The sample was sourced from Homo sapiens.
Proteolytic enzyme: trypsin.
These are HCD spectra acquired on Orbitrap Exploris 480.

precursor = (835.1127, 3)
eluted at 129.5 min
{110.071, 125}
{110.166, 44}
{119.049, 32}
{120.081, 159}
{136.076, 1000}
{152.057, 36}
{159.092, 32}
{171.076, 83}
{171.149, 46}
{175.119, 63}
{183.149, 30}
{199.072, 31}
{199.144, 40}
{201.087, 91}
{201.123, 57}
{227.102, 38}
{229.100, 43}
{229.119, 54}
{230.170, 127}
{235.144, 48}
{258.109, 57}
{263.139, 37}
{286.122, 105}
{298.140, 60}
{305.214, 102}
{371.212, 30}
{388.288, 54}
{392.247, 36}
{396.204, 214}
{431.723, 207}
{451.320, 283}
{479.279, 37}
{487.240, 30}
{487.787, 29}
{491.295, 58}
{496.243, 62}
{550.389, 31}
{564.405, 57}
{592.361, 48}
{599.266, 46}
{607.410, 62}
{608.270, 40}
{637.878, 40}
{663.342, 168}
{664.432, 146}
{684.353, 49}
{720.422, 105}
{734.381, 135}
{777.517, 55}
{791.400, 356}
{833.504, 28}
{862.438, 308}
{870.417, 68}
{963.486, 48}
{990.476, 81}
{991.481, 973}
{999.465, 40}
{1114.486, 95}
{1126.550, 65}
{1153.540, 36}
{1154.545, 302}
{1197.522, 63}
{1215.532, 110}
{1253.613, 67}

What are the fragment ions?
y1 451.320
y2 550.389
y3 607.410
y4 664.432
y5 777.517
b1 392.247
b3 684.353
b5 870.417
b6 999.465
b7 1114.486
b8 1215.532
b8-H2O 1197.522
int(PMG) 286.122
imm. Y 136.076
cleaved tag 305.214

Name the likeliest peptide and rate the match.
(tmtpro)-SYEGEEDTPMGLLLGGVK(tmtpro) (0.99)

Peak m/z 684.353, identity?
The signal at m/z 684.353 corresponds to b3, namely the first 3 residues (SYE), charge 1+.